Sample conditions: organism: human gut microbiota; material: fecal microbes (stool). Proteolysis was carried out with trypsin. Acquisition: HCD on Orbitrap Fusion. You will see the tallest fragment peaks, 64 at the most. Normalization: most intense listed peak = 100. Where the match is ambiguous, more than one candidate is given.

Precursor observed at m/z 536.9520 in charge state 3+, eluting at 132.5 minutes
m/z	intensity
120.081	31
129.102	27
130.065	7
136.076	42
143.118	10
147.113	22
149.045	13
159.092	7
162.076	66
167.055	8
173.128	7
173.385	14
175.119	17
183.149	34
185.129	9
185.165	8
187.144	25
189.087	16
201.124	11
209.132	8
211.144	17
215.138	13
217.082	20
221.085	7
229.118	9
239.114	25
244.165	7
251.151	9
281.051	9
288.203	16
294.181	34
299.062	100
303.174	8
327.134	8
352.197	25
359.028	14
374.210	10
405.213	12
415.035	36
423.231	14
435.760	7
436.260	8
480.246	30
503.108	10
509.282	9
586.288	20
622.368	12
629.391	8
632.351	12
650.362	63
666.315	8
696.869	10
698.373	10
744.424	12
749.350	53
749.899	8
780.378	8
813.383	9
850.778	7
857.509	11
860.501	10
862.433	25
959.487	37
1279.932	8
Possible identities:
1. THLANLPLYYEFK (99%)
Modified residues: none | Share of listed intensity explained: 44% | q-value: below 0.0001 | Order not fixed by the main ion series: T1-H2, N5-L6, Y10-E11
Annotated peaks: 120.081 [imm(F)], 129.102 [y1-H2O], 136.076 [imm(Y)], 147.113 [y1], 239.114 [b2], 294.181 [y2], 352.197 [b3], 374.210 [b7²⁺], 405.213 [y3-H2O], 423.231 [b4], 480.246 [y7²⁺], 586.288 [y4], 622.368 [a6], 632.351 [b6-H2O], 650.362 [b6], 666.315 [int PLYYE], 749.350 [y5], 813.383 [int PLYYEF], 860.501 [b8], 862.433 [y6], 959.487 [y7]